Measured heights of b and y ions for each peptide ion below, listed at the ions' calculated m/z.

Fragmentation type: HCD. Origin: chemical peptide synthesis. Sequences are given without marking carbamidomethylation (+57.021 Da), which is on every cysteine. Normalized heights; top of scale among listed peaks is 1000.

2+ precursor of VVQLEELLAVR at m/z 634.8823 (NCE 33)
1070.620(749)[y9] 942.562(892)[y8] 829.478(1000)[y7] 811.456(66)[b7] 700.435(522)[y6] 571.393(281)[y5] 458.309(348)[y4] 440.287(93)[b4]
345.224(407)[y3] 327.203(566)[b3] 274.187(107)[y2] 199.144(406)[b2] 175.119(289)[y1]

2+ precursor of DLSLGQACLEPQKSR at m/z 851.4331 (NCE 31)
1273.632(591)[y11] 1088.552(517)[y9] 1087.509(102)[b10] 1017.515(388)[y8] 857.484(124)[y7] 793.920(108)[y14++] 744.400(166)[y6] 737.378(387)[y13++]
693.862(430)[y12++] 685.352(146)[b7] 637.320(411)[y11++] 615.357(1000)[y5] 316.150(396)[b3] 262.151(116)[y2] 229.118(351)[b2] 175.119(379)[y1]

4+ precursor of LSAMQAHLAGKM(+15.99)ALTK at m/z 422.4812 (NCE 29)
1085.614(48)[y10] 948.555(80)[y9] 835.471(241)[y8] 764.433(153)[y7] 743.897(114)[y14++] 708.379(1000)[y13++] 707.412(72)[y6] 642.858(699)[y12++]
579.317(383)[y5] 578.829(644)[y11++] 543.310(339)[y10++] 525.278(164)[y15+++] 514.271(221)[b15+++] 496.267(221)[y14+++] 472.588(391)[y13+++] 428.908(42)[y12+++]
386.222(63)[y11+++] 382.720(46)[y7++] 248.160(194)[y2] 201.123(314)[b2] 147.113(450)[y1]

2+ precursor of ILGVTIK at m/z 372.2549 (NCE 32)
630.419(912)[y6] 517.334(1000)[y5] 484.313(98)[b5] 315.713(187)[y6++] 227.175(174)[b2] 147.113(618)[y1]

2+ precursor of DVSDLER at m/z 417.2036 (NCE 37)
619.305(1000)[y5] 532.273(140)[y4] 417.246(776)[y3] 304.162(87)[y2] 215.103(106)[b2] 175.119(616)[y1]

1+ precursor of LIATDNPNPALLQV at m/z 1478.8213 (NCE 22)
1361.742(492)[b13] 1252.653(171)[y12] 1233.684(1000)[b12] 1181.616(82)[y11] 1120.600(787)[b11] 1080.568(38)[y10] 1007.516(324)[b10] 965.541(143)[y9]
936.479(70)[b9] 851.499(647)[y8] 839.426(397)[b8] 754.446(15)[y7] 725.383(32)[b7] 640.403(593)[y6] 628.330(64)[b6]

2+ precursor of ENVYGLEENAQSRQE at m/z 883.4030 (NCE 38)
1522.713(19)[y13] 1423.645(193)[y12] 1260.582(302)[y11] 1203.560(78)[y10] 1090.476(208)[y9] 961.433(175)[y8] 832.391(164)[y7] 805.373(3)[b7]
718.348(95)[y6] 676.330(8)[b6] 647.311(87)[y5] 563.246(13)[b5] 519.252(155)[y4] 432.220(69)[y3] 343.161(197)[b3] 276.119(36)[y2]
244.093(1000)[b2] 148.060(6)[y1]

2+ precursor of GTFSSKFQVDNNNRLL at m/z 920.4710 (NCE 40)
1534.797(119)[y13] 1447.765(97)[y12] 1360.733(141)[y11] 1232.638(750)[y10] 1085.570(362)[y9] 957.511(318)[y8] 858.443(306)[y7] 755.372(105)[b7]
743.416(1000)[y6] 629.373(117)[y5] 608.304(78)[b6] 515.330(77)[y4] 159.076(147)[b2]

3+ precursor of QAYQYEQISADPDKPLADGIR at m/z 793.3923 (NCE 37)
1354.696(127)[y13] 1267.664(62)[y12] 1196.627(71)[y11] 1081.600(666)[y10] 984.547(76)[y9] 869.520(447)[y8] 741.425(1000)[y7] 734.394(75)[y14++]
677.852(90)[y13++] 644.373(82)[y6] 541.304(160)[y10++] 531.289(132)[y5] 460.251(86)[y4] 435.264(49)[y8++] 363.166(333)[b3] 345.224(995)[y3]
266.148(32)[y5++] 200.103(267)[b2] 175.119(300)[y1]

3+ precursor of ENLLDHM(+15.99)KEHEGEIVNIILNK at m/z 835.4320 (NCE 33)
1378.769(39)[y12] 1241.710(134)[y11] 1122.570(34)[b19++] 1112.667(280)[y10] 1074.560(41)[y18++] 1066.028(168)[b18++] 1018.018(144)[y17++] 1009.486(532)[b17++]
960.504(122)[y16++] 952.944(887)[b16++] 926.603(129)[y8] 895.923(236)[b15++] 869.382(34)[b7] 846.388(349)[b14++] 818.457(36)[y14++] 813.519(211)[y7]
789.846(264)[b13++] 754.409(92)[y13++] 725.325(92)[b12++] 722.347(113)[b6] 714.451(168)[y6] 696.814(122)[b11++] 689.888(93)[y12++] 632.293(124)[b10++]
600.408(64)[y5] 585.288(91)[b5] 487.324(299)[y4] 470.261(29)[b4] 374.240(690)[y3] 357.177(400)[b3] 261.156(1000)[y2] 244.093(812)[b2]
147.113(356)[y1]

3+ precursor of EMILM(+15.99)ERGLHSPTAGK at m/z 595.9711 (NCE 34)
828.932(92)[y15++] 820.400(130)[b15++] 763.411(664)[y14++] 706.869(785)[y13++] 697.363(207)[y7] 657.321(137)[b11++] 650.327(385)[y12++] 576.810(341)[y11++]
560.304(856)[y6] 545.275(73)[b9++] 512.288(193)[y10++] 473.272(1000)[y5] 376.219(177)[y4] 349.185(102)[y7++] 275.171(488)[y3] 261.090(501)[b2]
204.134(576)[y2] 147.113(926)[y1]

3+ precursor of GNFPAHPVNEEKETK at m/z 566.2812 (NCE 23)
1073.547(57)[y9] 877.426(15)[y7] 763.386(372)[y13++] 763.383(372)[y6] 725.341(41)[b13++] 689.852(1000)[y12++] 641.325(57)[y11++] 634.341(7)[y5]
605.807(57)[y10++] 537.277(33)[y9++] 505.298(6)[y4] 439.217(6)[y7++] 319.140(118)[b3] 317.674(6)[y5++] 248.160(60)[y2] 172.072(219)[b2]
147.113(3)[y1]